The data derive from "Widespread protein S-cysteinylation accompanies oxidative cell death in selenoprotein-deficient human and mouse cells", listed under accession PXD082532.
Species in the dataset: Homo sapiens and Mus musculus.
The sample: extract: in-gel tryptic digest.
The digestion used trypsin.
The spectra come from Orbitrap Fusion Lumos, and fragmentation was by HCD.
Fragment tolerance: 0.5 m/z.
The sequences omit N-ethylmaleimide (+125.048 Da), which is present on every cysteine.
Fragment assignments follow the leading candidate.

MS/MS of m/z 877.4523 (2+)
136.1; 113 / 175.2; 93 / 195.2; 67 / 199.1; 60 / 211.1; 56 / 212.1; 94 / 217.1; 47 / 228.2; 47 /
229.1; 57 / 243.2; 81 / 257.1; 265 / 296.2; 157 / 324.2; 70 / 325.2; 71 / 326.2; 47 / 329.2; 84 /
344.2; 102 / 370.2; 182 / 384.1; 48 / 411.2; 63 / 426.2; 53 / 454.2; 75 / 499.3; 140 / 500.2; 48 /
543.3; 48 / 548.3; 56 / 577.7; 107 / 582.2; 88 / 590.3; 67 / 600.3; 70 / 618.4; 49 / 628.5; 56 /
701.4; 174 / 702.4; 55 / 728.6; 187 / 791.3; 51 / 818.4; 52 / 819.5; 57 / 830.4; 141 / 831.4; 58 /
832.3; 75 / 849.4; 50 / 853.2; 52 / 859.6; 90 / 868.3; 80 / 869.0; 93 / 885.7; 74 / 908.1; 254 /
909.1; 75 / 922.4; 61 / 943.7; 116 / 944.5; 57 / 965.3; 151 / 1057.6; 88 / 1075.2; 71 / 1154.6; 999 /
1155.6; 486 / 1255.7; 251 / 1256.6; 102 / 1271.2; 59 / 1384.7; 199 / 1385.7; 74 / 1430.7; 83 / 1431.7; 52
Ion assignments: 175.2 -> y1 +R; 329.2 -> y3 +GP; 543.3 -> y5 +LT; 701.4 -> y7 +GT; 830.4 -> y8 +E; 943.7 -> y9 +L; 1057.6 -> y10 +N; 1154.6 -> y11 +P; 577.7 -> y11^2; 1255.7 -> y12 +T; 628.5 -> y12^2; 1384.7 -> y13 +E; 257.1 -> b2 +[Acetyl]-VD; 370.2 -> b3 +I; 499.3 -> b4 +E; 600.3 -> b5 +T; 582.2 -> b5-18; 229.1 -> a2; 868.3 -> precursor-18^2; 500.2 -> b4 iso1; 702.4 -> y7 iso1; 831.4 -> y8 iso1; 944.5 -> y9 iso1; 1155.6 -> y11 iso1; 1256.6 -> y12 iso1; 1385.7 -> y13 iso1
Assignment: [Acetyl]-VDIETPNLEGTLTGPR
Conf.: probable, 85%
Elemental formula: C75H124N20O28
Calculated mass: 1752.8894 Da
Share of listed intensity explained: 58%
Cleavages seen: 11 of 15
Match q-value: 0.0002
Protein: Neuroblast differentiation-associated protein AHNAK (AHNAK, Q09666)
Position in protein: 541-556
Taxon: Homo sapiens
Precursor neutral mass: 1752.890 Da
Order not fixed by the main ion series: V1-D2, G10-T11, L12-T13, G14-P15